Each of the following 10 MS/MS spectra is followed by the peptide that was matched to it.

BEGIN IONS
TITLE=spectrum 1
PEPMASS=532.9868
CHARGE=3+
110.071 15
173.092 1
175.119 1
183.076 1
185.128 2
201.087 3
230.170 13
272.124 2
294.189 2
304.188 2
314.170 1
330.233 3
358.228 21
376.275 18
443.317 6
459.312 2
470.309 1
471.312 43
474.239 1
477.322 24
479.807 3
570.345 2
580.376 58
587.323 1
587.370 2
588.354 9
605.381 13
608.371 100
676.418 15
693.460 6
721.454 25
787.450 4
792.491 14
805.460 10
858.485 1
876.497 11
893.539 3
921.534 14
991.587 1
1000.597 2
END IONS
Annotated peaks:
mz,ion
376.28,y1
477.32,y2
605.38,y3
676.42,y4
805.46,y5
876.50,y6
358.23,b1
471.31,b2
608.37,b3
721.45,b4
792.49,b5
921.53,b6
459.31,y2-H2O
587.37,y3-H2O
588.35,y3-NH3
294.19,y3-H2O++
787.45,y5-H2O
858.49,y6-H2O
330.23,a1
443.32,a2
580.38,a3
693.46,a4
893.54,a6
173.09,internal AE-CO
183.08,internal AE-H2O
185.13,internal LA
201.09,internal AE
272.12,internal AEA
314.17,internal LAE
110.07,imm H
230.17,intact tag
Peptide call: [+229.1629]-QLHLAEAQTK[+229.1629]
Certainty: confident, 99%
Elemental formula: C65[13C]8H123N17[15N]2O20
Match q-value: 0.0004
Protein: Ribosome-binding protein 1 (Rrbp1, Q99PL5)
Position in protein: 1255-1264

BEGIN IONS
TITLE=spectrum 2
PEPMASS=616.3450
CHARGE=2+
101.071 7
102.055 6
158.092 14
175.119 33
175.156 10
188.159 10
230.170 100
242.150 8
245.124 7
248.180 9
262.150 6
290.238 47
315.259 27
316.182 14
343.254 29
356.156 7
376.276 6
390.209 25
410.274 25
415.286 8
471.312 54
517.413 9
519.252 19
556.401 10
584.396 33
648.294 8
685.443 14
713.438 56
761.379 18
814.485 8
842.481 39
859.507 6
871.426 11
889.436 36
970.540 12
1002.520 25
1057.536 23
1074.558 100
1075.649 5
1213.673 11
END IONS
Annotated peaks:
mz,ion
175.12,y1
262.15,y2
390.21,y3
519.25,y4
648.29,y5
761.38,y6
889.44,y7
343.25,b1
471.31,b2
584.40,b3
713.44,b4
842.48,b5
970.54,b6
158.09,y1-NH3
245.12,y2-NH3
871.43,y7-H2O
315.26,a1
556.40,a3
685.44,a4
814.49,a5
242.15,internal QL
101.07,imm Q
102.06,imm E
230.17,intact tag
Peptide call: [+229.1629]-LQLEEQSR
Certainty: confident, 99%
Elemental formula: C49[13C]4H91N14[15N]O18
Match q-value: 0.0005
Protein: Nesprin-2 (Syne2, Q6ZWQ0)
Position in protein: 909-916

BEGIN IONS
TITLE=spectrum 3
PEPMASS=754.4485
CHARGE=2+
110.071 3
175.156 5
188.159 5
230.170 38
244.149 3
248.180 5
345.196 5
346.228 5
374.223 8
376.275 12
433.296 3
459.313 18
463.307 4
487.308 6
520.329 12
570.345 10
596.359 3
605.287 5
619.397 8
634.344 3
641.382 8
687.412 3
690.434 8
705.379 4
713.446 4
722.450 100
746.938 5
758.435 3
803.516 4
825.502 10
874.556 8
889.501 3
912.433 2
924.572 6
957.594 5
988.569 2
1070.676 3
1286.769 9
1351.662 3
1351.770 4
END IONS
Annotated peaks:
mz,ion
376.28,y1
463.31,y2
520.33,y3
619.40,y4
690.43,y5
803.52,y6
874.56,y7
374.22,b2
487.31,b3
634.34,b4
705.38,b5
889.50,b7
988.57,b8
957.59,y8-CH4SO
1070.68,y9-CH4SO
570.35,b4-CH4SO
641.38,b5-CH4SO
825.50,b7-CH4SO
924.57,b8-CH4SO
346.23,a2
459.31,a3
722.45,p-CH4SO++
230.17,intact tag
Peptide call: [+229.1629]-GSIM[+15.9949]ALAVGSK[+229.1629]
Certainty: confident, 99%
Elemental formula: C60[13C]8H120N14[15N]2O19S
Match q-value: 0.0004
Protein: Collagen alpha-3(VI) chain (Col6a3, E9PWQ3)
Position in protein: 574-584

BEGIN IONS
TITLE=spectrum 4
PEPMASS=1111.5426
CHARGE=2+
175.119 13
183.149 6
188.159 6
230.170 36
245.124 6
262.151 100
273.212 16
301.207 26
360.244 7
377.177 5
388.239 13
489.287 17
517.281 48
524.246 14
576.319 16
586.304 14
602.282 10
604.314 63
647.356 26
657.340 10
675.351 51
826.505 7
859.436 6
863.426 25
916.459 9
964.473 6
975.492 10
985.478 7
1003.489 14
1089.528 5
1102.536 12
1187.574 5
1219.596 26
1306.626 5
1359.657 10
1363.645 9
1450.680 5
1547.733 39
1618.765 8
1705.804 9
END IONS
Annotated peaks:
mz,ion
175.12,y1
262.15,y2
377.18,y3
524.25,y4
863.43,y7
964.47,y8
1219.60,y11
1306.63,y12
1363.65,y13
1450.68,y14
1547.73,y15
1618.77,y16
1705.80,y17
301.21,b1
388.24,b2
517.28,b3
604.31,b4
675.35,b5
859.44,b7
916.46,b8
1003.49,b9
1187.57,b11
1359.66,b13
245.12,y2-NH3
586.30,b4-H2O
657.34,b5-H2O
985.48,b9-H2O
273.21,a1
360.24,a2
489.29,a3
576.32,a4
647.36,a5
975.49,a9
1102.54,p-H2O++
602.28,internal PLEFD
230.17,intact tag
Peptide call: [+229.1629]-ASESAPSGSPSATPLEFDSR
Certainty: confident, 99%
Elemental formula: C91[13C]4H149N24[15N]O36
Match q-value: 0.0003

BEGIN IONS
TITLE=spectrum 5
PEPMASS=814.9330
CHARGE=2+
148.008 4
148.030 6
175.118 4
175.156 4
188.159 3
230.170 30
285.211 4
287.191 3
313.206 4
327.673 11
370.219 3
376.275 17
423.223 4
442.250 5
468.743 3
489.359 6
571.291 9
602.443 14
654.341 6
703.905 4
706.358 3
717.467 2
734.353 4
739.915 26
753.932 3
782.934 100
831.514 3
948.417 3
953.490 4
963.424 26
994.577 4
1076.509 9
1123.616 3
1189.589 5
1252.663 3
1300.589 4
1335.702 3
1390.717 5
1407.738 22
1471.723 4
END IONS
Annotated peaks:
mz,ion
376.28,y1
489.36,y2
602.44,y3
717.47,y4
831.51,y5
994.58,y6
1123.62,y7
1252.66,y8
442.25,b2-CH4SO
571.29,b3-CH4SO
734.35,b4-CH4SO
963.42,b6-CH4SO
1076.51,b7-CH4SO
1189.59,b8-CH4SO
782.93,p-CH4SO++
230.17,intact tag
Peptide call: [+229.1629]-M[+15.9949]EEYNDLLK[+229.1629]
Certainty: probable, 90%
Elemental formula: C66[13C]8H119N13[15N]2O23S
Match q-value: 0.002
Protein: Nesprin-2 (Syne2, Q6ZWQ0)
Position in protein: 3777-3785

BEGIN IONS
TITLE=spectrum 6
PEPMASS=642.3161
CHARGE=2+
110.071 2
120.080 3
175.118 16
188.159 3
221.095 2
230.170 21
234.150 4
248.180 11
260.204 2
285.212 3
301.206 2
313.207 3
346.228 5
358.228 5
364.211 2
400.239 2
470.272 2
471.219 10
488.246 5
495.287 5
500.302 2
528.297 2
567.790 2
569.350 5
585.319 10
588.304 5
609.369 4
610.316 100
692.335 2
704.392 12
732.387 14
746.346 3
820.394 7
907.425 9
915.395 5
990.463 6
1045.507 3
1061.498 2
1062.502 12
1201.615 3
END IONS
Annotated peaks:
mz,ion
175.12,y1
488.25,y4
692.34,y6
820.39,y7
907.43,y8
471.22,y4-NH3
400.24,b2-CH4SO
528.30,b3-CH4SO
585.32,b4-CH4SO
732.39,b5-CH4SO
1045.51,b8-CH4SO
610.32,p-CH4SO++
120.08,imm F
230.17,intact tag
Peptide call: [+229.1629]-M[+15.9949]SQGFPSER
Certainty: confident, 99%
Elemental formula: C51[13C]4H87N14[15N]O18S
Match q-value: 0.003
Protein: Eukaryotic translation initiation factor 4 gamma 3 (Eif4g3, Q80XI3)
Position in protein: 543-551

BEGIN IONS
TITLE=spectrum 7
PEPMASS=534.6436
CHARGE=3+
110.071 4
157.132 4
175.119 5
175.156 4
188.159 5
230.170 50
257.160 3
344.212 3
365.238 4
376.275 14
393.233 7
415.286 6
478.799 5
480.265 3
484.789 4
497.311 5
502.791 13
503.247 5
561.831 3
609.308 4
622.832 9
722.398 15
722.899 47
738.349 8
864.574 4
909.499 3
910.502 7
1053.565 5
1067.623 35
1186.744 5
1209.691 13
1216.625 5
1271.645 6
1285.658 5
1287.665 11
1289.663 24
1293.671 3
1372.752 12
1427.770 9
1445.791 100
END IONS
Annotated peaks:
mz,ion
376.28,y1
864.57,y3
497.31,y4++
561.83,y5++
1209.69,y6
393.23,b1
480.27,b2
609.31,b3
738.35,b4
365.24,a1
230.17,intact tag
Peptide call: [+229.1629]-YSEEMK[+229.1629]K[+229.1629]
Certainty: probable, 90%
Elemental formula: C63[13C]12H123N12[15N]3O20S
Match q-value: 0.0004
Protein: Transcriptional activator protein Pur-alpha (Pura, P42669)
Position in protein: 273-279

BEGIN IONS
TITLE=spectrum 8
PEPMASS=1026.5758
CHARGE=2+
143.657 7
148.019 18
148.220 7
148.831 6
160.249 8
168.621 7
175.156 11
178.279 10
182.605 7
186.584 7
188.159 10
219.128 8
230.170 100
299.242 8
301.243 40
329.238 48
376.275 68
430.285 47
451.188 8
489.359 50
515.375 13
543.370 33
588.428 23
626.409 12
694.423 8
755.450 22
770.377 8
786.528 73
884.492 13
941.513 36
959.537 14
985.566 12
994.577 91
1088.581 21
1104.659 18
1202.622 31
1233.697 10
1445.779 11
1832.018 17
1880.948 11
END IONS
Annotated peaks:
mz,ion
376.28,y1
489.36,y2
588.43,y3
786.53,y5
1104.66,y8
1233.70,y9
329.24,b1
430.29,b2
543.37,b3
1445.78,y11-CH4SO
626.41,b4-CH4SO
755.45,b5-CH4SO
884.49,b6-CH4SO
941.51,b7-CH4SO
1088.58,b8-CH4SO
1202.62,b9-CH4SO
301.24,a1
515.38,a3
994.58,p-CH4SO++
230.17,intact tag
Peptide call: [+229.1629]-VTLM[+15.9949]EEGFNPTVIK[+229.1629]
Certainty: confident, 99%
Elemental formula: C87[13C]8H156N18[15N]2O27S
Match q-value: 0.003
Protein: Long-chain fatty acid transport protein 2 (Slc27a2, O35488)
Position in protein: 576-589

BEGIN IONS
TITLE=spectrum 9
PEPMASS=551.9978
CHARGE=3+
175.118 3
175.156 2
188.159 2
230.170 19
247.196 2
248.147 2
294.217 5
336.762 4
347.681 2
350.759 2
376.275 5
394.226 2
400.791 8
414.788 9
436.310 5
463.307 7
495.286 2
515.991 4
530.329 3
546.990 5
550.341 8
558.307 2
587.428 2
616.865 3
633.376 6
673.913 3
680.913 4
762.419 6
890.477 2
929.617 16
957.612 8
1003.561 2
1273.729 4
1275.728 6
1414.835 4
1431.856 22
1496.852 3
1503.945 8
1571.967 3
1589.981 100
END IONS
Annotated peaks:
mz,ion
376.28,y1
463.31,y2
550.34,y3
587.43,b1
294.22,b1++
350.76,b2++
414.79,b3++
957.61,b4
633.38,y4-CH4SO
762.42,y5-CH4SO
890.48,y6-CH4SO
1003.56,y7-CH4SO
929.62,a4
230.17,intact tag
Peptide call: [+229.1629]-K[+229.1629]LQEM[+15.9949]SSK[+229.1629]
Certainty: confident, 99%
Elemental formula: C63[13C]12H131N14[15N]3O21S
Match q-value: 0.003
Protein: Fatty acid synthase (Fasn, P19096)
Position in protein: 2180-2187

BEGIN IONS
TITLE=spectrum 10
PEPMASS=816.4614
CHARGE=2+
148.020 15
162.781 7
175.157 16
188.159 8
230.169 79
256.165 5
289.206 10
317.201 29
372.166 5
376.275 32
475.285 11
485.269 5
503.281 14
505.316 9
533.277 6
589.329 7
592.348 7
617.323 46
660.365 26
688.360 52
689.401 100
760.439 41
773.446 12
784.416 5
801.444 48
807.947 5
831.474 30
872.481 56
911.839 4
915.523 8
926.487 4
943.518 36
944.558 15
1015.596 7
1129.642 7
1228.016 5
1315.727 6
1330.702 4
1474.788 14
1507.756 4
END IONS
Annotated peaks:
mz,ion
376.28,y1
505.32,y2
592.35,y3
689.40,y4
760.44,y5
831.47,y6
944.56,y7
1015.60,y8
1129.64,y9
1315.73,y10
317.20,b1
503.28,b2
617.32,b3
688.36,b4
801.44,b5
872.48,b6
943.52,b7
485.27,b2-H2O
784.42,b5-NH3
926.49,b7-NH3
289.21,a1
475.29,a2
589.33,a3
660.37,a4
773.45,a5
915.52,a7
807.95,p-NH3++
256.17,internal ALA
372.17,internal WNA
230.17,intact tag
Peptide call: [+229.1629]-SWNALAAPSEK[+229.1629]
Certainty: confident, 99%
Elemental formula: C68[13C]8H120N16[15N]2O21
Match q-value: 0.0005
Protein: Cytoplasmic aconitate hydratase (Aco1, P28271)
Position in protein: 622-632

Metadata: Sample from Mus musculus. Digestion protease: trypsin. These spectra were measured on Orbitrap Fusion Lumos.